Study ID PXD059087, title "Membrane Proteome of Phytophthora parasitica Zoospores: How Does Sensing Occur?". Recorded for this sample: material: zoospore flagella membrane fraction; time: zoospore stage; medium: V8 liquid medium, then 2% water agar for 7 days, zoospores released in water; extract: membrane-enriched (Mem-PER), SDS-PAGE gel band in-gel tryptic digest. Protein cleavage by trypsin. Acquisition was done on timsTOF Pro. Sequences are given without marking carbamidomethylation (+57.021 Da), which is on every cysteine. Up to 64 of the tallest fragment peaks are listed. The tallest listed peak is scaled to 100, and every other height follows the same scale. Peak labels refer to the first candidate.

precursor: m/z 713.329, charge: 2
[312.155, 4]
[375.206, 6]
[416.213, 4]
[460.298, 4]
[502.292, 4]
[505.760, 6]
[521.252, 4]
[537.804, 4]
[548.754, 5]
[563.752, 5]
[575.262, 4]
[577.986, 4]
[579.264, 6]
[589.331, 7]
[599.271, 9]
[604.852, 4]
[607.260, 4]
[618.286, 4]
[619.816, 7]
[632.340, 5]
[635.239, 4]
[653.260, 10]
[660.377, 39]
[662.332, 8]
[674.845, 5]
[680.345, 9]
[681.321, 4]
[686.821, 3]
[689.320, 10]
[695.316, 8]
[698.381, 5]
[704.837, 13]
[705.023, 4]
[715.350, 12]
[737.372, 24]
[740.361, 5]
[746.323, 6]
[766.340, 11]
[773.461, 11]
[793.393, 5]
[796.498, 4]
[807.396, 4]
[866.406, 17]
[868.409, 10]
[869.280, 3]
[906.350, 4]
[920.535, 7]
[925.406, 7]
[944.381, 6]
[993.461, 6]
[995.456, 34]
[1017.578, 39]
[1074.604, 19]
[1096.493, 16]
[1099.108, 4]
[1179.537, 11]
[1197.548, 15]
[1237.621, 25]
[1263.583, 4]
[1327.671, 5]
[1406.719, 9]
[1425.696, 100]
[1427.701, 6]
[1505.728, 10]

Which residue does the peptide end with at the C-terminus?
R, that is, arginine.

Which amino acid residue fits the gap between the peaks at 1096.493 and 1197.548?
The separation is 101.055, consistent with threonine (T) at residue mass 101.048.

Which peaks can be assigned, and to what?
b3-H2O = 312.155; y3 = 375.206; y10++ = 548.754; y11++ = 599.271; y6 = 680.345; y7 = 737.372; b7 = 746.323; y8 = 866.406; y9 = 995.456; y10 = 1096.493; y11-H2O = 1179.537; y11 = 1197.548

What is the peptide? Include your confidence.
DLTTEEGYAAAQ(+0.98)R (confidence 0.95)

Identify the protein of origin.
Endoribonuclease L-PSP/chorismate mutase-like domain-containing protein (AM587_10010059, A0A0W8DH87), residues 73 to 85 (shared; other genes: 1).

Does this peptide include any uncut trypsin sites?
No missed cleavages.